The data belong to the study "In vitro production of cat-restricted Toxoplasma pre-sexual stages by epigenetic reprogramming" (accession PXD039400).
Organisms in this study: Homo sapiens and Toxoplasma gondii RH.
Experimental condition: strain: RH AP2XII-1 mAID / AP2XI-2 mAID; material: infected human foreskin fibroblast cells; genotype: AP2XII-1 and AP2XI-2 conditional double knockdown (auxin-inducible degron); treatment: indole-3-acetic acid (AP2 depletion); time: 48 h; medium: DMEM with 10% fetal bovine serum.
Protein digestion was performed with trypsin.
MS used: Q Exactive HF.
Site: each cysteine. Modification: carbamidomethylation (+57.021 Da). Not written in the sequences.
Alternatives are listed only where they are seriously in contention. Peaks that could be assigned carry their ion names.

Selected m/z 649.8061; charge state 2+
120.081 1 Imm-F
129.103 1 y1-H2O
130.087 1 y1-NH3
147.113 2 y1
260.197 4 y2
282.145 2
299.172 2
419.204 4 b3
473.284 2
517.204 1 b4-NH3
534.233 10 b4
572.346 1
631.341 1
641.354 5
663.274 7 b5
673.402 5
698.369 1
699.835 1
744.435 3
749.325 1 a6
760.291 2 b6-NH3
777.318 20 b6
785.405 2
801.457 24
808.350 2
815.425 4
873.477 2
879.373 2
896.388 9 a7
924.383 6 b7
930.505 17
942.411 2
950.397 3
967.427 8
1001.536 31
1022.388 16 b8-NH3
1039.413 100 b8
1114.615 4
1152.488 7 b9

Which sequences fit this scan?
1. RFDDENFDLK - almost certain
Likely interfering peptide: QGIAEGATVALGGR (2+), giving b3 299.172, y5 473.284, y7 673.402, y8 744.435, y9 801.457, y10 930.505, y11 1001.536